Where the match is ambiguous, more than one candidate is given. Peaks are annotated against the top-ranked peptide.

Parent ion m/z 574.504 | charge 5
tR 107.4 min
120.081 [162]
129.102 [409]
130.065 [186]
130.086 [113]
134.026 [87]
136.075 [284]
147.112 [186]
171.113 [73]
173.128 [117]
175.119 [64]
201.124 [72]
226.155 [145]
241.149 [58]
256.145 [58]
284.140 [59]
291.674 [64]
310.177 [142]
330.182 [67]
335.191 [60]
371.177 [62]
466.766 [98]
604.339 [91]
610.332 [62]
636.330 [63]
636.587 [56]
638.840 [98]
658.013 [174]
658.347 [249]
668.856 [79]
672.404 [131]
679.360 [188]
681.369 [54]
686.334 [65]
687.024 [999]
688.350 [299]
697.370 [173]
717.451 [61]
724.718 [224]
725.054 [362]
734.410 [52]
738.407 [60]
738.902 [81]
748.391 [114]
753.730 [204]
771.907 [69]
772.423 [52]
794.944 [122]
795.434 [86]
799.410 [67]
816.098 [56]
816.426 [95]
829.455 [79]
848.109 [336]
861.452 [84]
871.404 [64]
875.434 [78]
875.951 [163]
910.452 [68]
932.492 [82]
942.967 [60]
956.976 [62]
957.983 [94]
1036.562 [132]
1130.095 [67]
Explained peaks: 147.11 is y1, 310.18 is y2, 638.84 is y11^2, 604.34 is y16^3, 658.01 is y17^3, 687.02 is y18^3, 724.72 is y19^3, 1130.10 is y20^2, 753.73 is y20^3, 848.11 is y22^3, 610.33 is b5, 697.37 is b6, 748.39 is b13^2, 129.10 is y1-H2O, 130.09 is y1-NH3, 679.36 is b6-H2O, 171.11 is a2, 173.13 is SL-CO internal, 201.12 is SL internal, 226.16 is PK internal, 256.15 is PW-CO internal, 284.14 is PW internal, 136.08 is imm(Y), 658.35 is y17^3 iso1, 725.05 is y19^3 iso1
Potential peptides:
1) TPKPWSLSC[Carboxymethyl]LRPAPPLRPSAALC[Carboxymethyl]YK, 90%
Chemical formula: C130H206N34O35S2
Theoretical neutral mass: 2867.4826 Da
Bond coverage: 10 of 24
From protein: Rho guanine nucleotide exchange factor 7 (ARHGEF7, Q14155)
Protein positions: 646-670
Species: Homo sapiens
Precursor neutral mass: 2867.484 Da
Residues whose order the peaks leave open: T1-K3, P4-W5, L10-A13, P15-C23

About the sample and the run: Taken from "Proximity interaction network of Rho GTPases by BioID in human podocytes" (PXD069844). Organism of origin: Homo sapiens. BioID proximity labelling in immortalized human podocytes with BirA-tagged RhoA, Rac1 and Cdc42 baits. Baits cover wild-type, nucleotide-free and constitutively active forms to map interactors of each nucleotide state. Sample details: material: immortalized podocytes, streptavidin pulldown; treatment: BioID bait Rac1; genotype: nucleotide-free mutant. The proteins underwent trypsin digestion. Tandem mass spectra were obtained on Orbitrap Fusion.